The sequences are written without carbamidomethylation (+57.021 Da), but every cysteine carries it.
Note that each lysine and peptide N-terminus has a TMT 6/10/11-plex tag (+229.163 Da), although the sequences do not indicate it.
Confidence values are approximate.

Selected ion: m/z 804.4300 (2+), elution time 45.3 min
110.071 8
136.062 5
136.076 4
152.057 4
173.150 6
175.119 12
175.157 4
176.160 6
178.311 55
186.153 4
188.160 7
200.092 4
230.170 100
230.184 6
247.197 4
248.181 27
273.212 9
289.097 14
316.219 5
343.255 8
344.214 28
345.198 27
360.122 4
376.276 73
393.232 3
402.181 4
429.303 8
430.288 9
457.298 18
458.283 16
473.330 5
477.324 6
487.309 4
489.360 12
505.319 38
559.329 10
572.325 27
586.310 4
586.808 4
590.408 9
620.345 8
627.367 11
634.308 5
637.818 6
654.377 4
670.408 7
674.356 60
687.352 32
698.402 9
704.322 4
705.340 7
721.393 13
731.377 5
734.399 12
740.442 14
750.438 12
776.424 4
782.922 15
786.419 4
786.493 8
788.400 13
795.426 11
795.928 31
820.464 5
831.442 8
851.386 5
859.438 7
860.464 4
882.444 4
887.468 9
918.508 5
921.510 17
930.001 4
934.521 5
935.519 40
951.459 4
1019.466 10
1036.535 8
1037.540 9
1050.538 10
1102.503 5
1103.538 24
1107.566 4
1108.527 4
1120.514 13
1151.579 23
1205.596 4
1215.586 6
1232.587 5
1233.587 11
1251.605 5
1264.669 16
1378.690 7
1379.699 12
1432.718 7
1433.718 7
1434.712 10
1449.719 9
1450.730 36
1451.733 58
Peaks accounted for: 230.17 [cleaved tag] | 316.22 [a1] | 344.21 [b1] | 376.28 [y1] | 429.30 [a2] | 457.30 [b2] | 487.31 [y2-H2O] | 505.32 [y2] | 572.33 [b3] | 620.35 [y3] | 687.35 [b4] | 721.39 [y4] | 788.40 [b5] | 795.43 [p-H2O 2+] | 820.46 [y5] | 887.47 [b6] | 921.51 [y6] | 1036.54 [y7] | 1037.54 [y7 isotope] | 1103.54 [b8] | 1232.59 [b9]
Best hit: NLDDTVTDEK (very high)
Theoretical neutral mass: 1606.8456 Da
Error: -0.1 ppm
Matched intensity: 35%
Bonds covered: 9 of 9
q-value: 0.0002
Observed mass: 1606.845 Da
Order not fixed by the main ion series: none

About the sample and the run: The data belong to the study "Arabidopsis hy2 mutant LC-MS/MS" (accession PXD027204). Origin (species): Arabidopsis thaliana. Sample details: strain: Col-4; material: seedlings; genotype: wild type; medium: half-strength Murashige and Skoog, 1% sucrose, agar; fraction: 5. Protease: trypsin. Data were collected with HCD fragmentation on Orbitrap Fusion Lumos.